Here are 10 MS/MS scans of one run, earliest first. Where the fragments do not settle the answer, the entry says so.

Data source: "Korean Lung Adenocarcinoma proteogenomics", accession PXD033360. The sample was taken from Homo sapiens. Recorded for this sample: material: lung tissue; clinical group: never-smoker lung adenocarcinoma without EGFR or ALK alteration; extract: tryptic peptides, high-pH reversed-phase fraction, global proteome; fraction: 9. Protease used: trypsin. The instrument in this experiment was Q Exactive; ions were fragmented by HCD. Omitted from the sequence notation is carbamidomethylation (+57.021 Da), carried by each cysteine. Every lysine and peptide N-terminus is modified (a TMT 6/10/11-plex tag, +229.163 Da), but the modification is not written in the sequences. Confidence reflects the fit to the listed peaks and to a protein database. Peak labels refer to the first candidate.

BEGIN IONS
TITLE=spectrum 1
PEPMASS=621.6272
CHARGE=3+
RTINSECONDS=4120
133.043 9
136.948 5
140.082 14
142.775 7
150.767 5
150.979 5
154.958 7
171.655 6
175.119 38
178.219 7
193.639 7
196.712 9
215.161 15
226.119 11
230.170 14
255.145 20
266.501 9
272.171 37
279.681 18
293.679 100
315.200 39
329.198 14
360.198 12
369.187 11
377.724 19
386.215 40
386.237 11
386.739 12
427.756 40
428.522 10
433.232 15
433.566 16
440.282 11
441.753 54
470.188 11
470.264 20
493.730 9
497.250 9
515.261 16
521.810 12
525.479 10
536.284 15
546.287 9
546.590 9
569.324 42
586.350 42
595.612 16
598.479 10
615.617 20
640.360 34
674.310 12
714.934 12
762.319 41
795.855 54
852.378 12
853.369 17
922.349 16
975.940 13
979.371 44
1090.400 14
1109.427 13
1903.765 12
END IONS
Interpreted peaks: 175.119 y_1, 272.171 y_2, 386.215 y_3, 515.261 y_4, 762.319 y_6, 922.349 y_7, 979.371 y_8, 193.639 b_1++, 586.350 b_3, 293.679 b_3++, 329.198 b_4++, 377.724 b_5++, 441.753 b_6++, 470.264 b_7++, 255.145 y_2-NH3, 369.187 y_3-NH3, 497.250 y_4-H2O, 1090.400 y_9-NH3, 440.282 b_2-NH3, 569.324 b_3-NH3, 640.360 b_4-NH3, 226.119 internal-PQ, 133.043 Imm-C(cam), 230.170 whole tag
Match: RAEAPQGCSCENPR as its M+2 isotope (near certain)
Modified residues: only the fixed ones | Cleavages seen: 11 of 13 | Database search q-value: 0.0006 | Protein: Kelch domain-containing protein 7A (KLHDC7A, Q5VTJ3) | Measured neutral mass: 1861.860 Da (M+2 peak)

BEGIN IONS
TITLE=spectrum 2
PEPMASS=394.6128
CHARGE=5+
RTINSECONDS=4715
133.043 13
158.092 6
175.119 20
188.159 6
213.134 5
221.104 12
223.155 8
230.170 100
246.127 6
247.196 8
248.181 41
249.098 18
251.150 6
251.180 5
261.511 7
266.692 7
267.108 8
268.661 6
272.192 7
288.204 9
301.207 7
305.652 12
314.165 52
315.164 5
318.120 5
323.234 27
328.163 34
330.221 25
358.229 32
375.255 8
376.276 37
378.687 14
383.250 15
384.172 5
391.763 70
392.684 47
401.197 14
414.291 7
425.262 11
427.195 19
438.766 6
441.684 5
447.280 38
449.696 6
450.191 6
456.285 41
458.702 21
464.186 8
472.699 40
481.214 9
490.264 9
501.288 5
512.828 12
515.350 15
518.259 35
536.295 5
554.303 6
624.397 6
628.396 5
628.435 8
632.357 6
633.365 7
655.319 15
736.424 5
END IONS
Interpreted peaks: 376.276 y_1, 266.692 y_2++, 323.234 y_3++, 391.763 y_4++, 261.511 y_4+++, 456.285 y_5++, 512.828 y_6++, 358.229 b_1, 518.259 b_2, 655.319 b_3, 328.163 b_3++, 392.684 b_4++, 472.699 b_5++, 515.350 y_2-NH3, 628.435 y_3-NH3, 383.250 y_4-NH3++, 447.280 y_5-H2O++, 384.172 b_4-NH3++, 464.186 b_5-NH3++, 490.264 a_2, 223.155 internal-HI-CO, 249.098 internal-HE-H2O, 251.150 internal-HI, 267.108 internal-HE, 536.295 internal-EHIR, 133.043 Imm-C(cam), 230.170 whole tag
Match: QCHECIEHIRK as its M+1 isotope (near certain)
Modified residues: only the fixed ones | Cleavages seen: 10 of 10 | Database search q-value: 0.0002 | Protein: Probable serine carboxypeptidase CPVL (CPVL, Q9H3G5) | Measured neutral mass: 1968.028 Da (M+1 peak)

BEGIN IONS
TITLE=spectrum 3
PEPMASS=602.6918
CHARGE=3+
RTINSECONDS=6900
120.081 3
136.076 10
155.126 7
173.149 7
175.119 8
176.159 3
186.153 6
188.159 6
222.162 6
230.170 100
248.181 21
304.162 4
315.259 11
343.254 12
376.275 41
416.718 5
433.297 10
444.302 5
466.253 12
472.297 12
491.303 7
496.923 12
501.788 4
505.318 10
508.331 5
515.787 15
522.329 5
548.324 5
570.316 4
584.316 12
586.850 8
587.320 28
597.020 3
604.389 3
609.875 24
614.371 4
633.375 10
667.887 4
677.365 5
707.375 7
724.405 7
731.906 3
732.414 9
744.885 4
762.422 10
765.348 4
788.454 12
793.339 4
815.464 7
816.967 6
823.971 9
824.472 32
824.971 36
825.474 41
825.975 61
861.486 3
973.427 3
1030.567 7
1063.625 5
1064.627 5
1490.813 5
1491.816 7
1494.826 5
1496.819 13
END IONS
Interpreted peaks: 376.275 y_1, 505.318 y_2, 633.375 y_3, 762.422 y_4, 861.486 y_5, 609.875 y_6++, 731.906 y_8++, 343.254 b_1, 472.297 b_2, 587.320 b_3, 522.329 b_5++, 586.850 b_6++, 315.259 a_1, 444.302 a_2, 230.170 whole tag, 732.414 y_8++ 13C
Match: LEDKVEQEK as its M+1 isotope (near certain)
Modified residues: only the fixed ones | Cleavages seen: 8 of 8 | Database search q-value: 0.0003 | Protein: GTPase IMAP family member 4 (GIMAP4, Q9NUV9) | Measured neutral mass: 1805.054 Da (M+1 peak)

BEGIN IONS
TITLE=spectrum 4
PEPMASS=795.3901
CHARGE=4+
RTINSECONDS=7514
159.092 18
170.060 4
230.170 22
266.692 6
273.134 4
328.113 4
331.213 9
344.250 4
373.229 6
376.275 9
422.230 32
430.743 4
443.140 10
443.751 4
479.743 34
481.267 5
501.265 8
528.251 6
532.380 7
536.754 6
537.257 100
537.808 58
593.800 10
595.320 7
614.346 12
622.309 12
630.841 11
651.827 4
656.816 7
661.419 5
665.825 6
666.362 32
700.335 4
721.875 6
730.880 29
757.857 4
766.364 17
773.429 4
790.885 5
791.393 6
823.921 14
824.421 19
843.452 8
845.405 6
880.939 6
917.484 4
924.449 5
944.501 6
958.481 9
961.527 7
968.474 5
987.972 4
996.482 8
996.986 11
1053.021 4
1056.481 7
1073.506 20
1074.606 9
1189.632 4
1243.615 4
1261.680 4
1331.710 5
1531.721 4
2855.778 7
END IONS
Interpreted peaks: 376.275 y_1, 532.380 y_2, 266.692 y_2++, 661.419 y_3, 331.213 y_3++, 961.527 y_6, 481.267 y_6++, 1074.606 y_7, 537.808 y_7++, 1189.632 y_8, 595.320 y_8++, 630.841 y_9++, 1331.710 y_10, 666.362 y_10++, 730.880 y_11++, 823.921 y_12++, 880.939 y_13++, 924.449 y_14++, 996.482 y_16++, 1053.021 y_17++, 843.452 b_6, 422.230 b_6++, 958.481 b_7, 479.743 b_7++, 1073.506 b_8, 537.257 b_8++, 593.800 b_9++, 1243.615 b_10, 622.309 b_10++, 665.825 b_11++, 1531.721 b_13, 766.364 b_13++, 773.429 y_4-NH3, 443.751 y_5-H2O++, 944.501 y_6-NH3, 721.875 y_11-H2O++, 987.972 y_16-NH3++, 614.346 b_4-NH3, 1056.481 b_8-NH3, 528.251 b_8-H2O++, 656.816 b_11-H2O++, 700.335 b_12-H2O++, 757.857 b_13-NH3++, 790.885 precursor-NH3++++, 328.113 internal-PDD, 443.140 internal-PDDD, 159.092 Imm-W, 230.170 whole tag, 824.421 y_12++ 13C, 996.986 y_16++ 13C
Match: RSASPDDDLGSSNWEAADLGNEERK as its M+1 isotope (near certain)
Modified residues: only the fixed ones | Cleavages seen: 17 of 24 | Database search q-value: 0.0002 | Protein: Small acidic protein (SMAP, O00193) | Measured neutral mass: 3177.531 Da (M+1 peak)

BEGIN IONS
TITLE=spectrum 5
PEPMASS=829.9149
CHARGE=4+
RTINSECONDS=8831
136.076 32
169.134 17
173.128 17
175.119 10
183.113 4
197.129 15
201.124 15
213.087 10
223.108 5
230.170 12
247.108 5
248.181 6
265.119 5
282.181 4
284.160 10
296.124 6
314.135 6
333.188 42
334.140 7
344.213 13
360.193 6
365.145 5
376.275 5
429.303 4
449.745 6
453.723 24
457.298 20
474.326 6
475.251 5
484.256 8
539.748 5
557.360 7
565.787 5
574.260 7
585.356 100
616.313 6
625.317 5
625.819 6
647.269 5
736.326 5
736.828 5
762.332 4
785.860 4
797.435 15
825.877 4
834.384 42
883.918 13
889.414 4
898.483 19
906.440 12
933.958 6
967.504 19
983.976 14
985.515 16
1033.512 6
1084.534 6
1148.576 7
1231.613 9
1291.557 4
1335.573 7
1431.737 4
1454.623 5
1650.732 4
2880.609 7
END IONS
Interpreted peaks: 175.119 y_1, 333.188 y_3, 906.440 y_9, 453.723 y_9++, 539.748 y_11++, 736.326 y_14++, 785.860 y_15++, 834.384 y_16++, 883.918 y_17++, 983.976 y_19++, 1033.512 y_20++, 344.213 b_1, 457.298 b_2, 585.356 b_3, 797.435 b_5, 898.483 b_6, 985.515 b_7, 1148.576 b_8, 889.414 y_9-NH3, 1291.557 y_13-NH3, 1454.623 y_14-NH3, 1650.732 y_16-NH3, 825.877 y_16-NH3++, 967.504 b_7-H2O, 1231.613 b_9-H2O, 1431.737 b_11-H2O, 429.303 a_2, 557.360 a_3, 169.134 internal-VP-CO, 173.128 internal-TV-CO, 183.113 internal-TV-H2O, 197.129 internal-VP, 201.124 internal-TV, 213.087 internal-PD, 247.108 internal-YT-H2O, 265.119 internal-YT, 296.124 internal-PDT-H2O, 314.135 internal-PDT, 360.193 internal-PVY, 136.076 Imm-Y, 230.170 whole tag, 736.828 y_14++ 13C
Match: NLQPDTSYTVTVVPVYTEGDGGRTSDTGR as its M+2 isotope (near certain)
Modified residues: only the fixed ones | Cleavages seen: 17 of 28 | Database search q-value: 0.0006 | Protein: Collagen alpha-1(XII) chain (COL12A1, Q99715) | Measured neutral mass: 3315.630 Da (M+2 peak)

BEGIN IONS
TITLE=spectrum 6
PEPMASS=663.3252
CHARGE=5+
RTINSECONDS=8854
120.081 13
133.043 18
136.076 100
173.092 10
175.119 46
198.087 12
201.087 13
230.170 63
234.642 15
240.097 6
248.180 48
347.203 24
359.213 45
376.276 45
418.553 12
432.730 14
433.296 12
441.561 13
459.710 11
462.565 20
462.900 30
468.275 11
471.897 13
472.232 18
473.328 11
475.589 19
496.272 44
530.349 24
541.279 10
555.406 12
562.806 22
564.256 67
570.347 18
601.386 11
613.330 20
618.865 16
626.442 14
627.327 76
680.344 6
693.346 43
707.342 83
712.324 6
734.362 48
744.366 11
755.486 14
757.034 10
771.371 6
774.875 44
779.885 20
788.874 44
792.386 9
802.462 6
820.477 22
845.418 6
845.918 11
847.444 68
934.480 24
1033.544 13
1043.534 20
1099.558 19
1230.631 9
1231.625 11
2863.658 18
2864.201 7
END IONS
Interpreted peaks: 175.119 y_1, 347.203 y_3, 564.256 y_5, 734.362 y_7, 847.444 y_8, 934.480 y_9, 1033.544 y_10, 359.213 b_1, 496.272 b_2, 432.730 b_5++, 562.806 b_7++, 627.327 b_8++, 418.553 b_8+++, 707.342 b_9++, 471.897 b_9+++, 788.874 b_10++, 845.418 b_11++, 1230.631 y_12-CH4SO, 468.275 a_2, 173.092 internal-AT, 201.087 internal-AE, 120.081 Imm-F, 133.043 Imm-C(cam), 136.076 Imm-Y, 230.170 whole tag, 472.232 b_9+++ 13C, 845.918 b_11++ 13C, 1231.625 y_12-CH4SO 13C
Match: EHPDRFIECYIAEQNM(+15.99)VSIAVGCATR as its M+1 isotope (very likely)
Modified residues: oxidation on M16 | Cleavages seen: 15 of 25 | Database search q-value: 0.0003 | Protein: Transketolase (TKT, P29401) | Measured neutral mass: 3311.590 Da (M+1 peak)

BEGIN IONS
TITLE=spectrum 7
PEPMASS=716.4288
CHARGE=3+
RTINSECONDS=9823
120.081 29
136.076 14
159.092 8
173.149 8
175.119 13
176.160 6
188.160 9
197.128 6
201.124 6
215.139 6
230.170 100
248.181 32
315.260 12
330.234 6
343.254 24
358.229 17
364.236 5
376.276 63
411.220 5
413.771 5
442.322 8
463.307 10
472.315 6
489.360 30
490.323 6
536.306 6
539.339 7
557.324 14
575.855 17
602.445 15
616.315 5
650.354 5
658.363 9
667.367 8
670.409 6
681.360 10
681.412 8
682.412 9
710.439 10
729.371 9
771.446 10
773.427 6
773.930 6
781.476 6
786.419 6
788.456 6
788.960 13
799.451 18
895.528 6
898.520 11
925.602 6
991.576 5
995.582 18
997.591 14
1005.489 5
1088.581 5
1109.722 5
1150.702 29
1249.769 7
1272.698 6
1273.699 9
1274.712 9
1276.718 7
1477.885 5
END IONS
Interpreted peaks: -
Match: unidentified
Measured neutral mass: 2146.265 Da

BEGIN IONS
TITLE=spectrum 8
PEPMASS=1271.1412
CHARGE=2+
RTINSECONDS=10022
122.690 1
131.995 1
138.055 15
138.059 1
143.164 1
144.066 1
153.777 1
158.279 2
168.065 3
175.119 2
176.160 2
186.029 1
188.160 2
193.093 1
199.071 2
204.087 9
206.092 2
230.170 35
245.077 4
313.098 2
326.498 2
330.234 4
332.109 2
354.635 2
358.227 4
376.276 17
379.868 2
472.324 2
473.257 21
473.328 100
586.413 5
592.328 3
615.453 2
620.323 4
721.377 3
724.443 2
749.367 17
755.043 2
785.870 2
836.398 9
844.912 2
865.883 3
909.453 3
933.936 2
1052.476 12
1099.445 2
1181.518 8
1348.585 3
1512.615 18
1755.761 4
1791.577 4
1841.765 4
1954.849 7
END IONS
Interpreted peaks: 376.276 y_1, 473.328 y_2, 586.413 y_3, 358.227 b_1, 473.257 b_2, 620.323 b_3, 749.367 b_4, 836.398 b_5, 1052.476 b_7, 1181.518 b_8, 1512.615 b_11, 1841.765 b_14, 1954.849 b_15, 330.234 a_1, 592.328 a_3, 721.377 a_4, 245.077 internal-DE, 332.109 internal-DES, 230.170 whole tag
Match: QDFESTDESEDIESLIPK as its M+1 isotope (near certain)
Modified residues: only the fixed ones | Cleavages seen: 12 of 17 | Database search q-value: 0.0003 | Protein: Protein POF1B (POF1B, Q8WVV4) | Measured neutral mass: 2540.268 Da (M+1 peak)

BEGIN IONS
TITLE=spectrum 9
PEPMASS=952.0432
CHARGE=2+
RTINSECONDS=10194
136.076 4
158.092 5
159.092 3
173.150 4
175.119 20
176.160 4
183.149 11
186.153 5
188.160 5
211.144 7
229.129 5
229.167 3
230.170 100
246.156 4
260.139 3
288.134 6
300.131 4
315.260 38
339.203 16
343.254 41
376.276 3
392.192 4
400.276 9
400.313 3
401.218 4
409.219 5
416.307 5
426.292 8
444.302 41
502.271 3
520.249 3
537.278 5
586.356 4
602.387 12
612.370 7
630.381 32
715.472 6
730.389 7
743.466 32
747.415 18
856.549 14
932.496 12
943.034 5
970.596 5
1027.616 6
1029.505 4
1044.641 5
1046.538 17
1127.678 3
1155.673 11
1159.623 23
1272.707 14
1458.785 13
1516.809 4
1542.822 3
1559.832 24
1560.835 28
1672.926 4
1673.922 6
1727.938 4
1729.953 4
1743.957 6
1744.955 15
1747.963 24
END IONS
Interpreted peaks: 175.119 y_1, 246.156 y_2, 409.219 y_3, 537.278 y_4, 747.415 y_6, 932.496 y_8, 1046.538 y_9, 1159.623 y_10, 1272.707 y_11, 1458.785 y_12, 1559.832 y_13, 343.254 b_1, 444.302 b_2, 630.381 b_3, 743.466 b_4, 856.549 b_5, 970.596 b_6, 1027.616 b_7, 1155.673 b_8, 158.092 y_1-NH3, 229.129 y_2-NH3, 392.192 y_3-NH3, 520.249 y_4-NH3, 730.389 y_6-NH3, 1029.505 y_9-NH3, 426.292 b_2-H2O, 612.370 b_3-H2O, 315.260 a_1, 416.307 a_2, 602.387 a_3, 715.472 a_4, 1127.678 a_8, 943.034 precursor-NH3++, 183.149 internal-PI-CO, 211.144 internal-PI, 260.139 internal-TW-CO, 288.134 internal-TW, 300.131 internal-NGQ, 339.203 internal-QPI, 401.218 internal-TWL, 136.076 Imm-Y, 159.092 Imm-W, 230.170 whole tag, 1560.835 y_13 13C
Match: ITWLLNGQPIQYAR as its M+1 isotope (near certain)
Modified residues: only the fixed ones | Cleavages seen: 12 of 13 | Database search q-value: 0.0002 | Protein: Myosin light chain kinase, smooth muscle (MYLK, Q15746) | Measured neutral mass: 1902.072 Da (M+1 peak)

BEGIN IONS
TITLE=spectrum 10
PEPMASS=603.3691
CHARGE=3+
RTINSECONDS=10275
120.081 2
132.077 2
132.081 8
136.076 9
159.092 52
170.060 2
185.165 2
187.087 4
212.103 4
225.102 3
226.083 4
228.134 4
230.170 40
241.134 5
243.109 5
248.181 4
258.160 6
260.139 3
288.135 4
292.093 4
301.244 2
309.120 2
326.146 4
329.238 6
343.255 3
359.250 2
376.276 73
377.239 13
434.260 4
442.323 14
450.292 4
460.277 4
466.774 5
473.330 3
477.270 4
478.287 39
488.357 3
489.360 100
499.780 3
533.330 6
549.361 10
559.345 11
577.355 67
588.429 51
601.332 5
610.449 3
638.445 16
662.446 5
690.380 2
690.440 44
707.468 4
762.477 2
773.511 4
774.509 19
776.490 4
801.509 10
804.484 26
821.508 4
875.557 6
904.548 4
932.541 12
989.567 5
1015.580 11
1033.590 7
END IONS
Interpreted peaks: 376.276 y_1, 489.360 y_2, 588.429 y_3, 774.509 y_4, 875.557 y_5, 377.239 b_1, 478.287 b_2, 577.355 b_3, 690.440 b_4, 804.484 b_5, 932.541 b_6, 1033.590 b_7, 359.250 y_1-NH3, 460.277 b_2-H2O, 559.345 b_3-H2O, 1015.580 b_7-H2O, 450.292 a_2, 549.361 a_3, 662.446 a_4, 776.490 a_5, 904.548 a_6, 228.134 internal-LN, 243.109 internal-NQ, 260.139 internal-TW-CO, 288.135 internal-TW, 120.081 Imm-F, 159.092 Imm-W, 230.170 whole tag
Match: FTVLNQTWVLK as its M+1 isotope (near certain)
Modified residues: only the fixed ones | Cleavages seen: 10 of 10 | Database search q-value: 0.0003 | Protein: Zinc finger TRAF-type-containing protein 1 (ZFTRAF1, P0DTL6) | Measured neutral mass: 1807.085 Da (M+1 peak)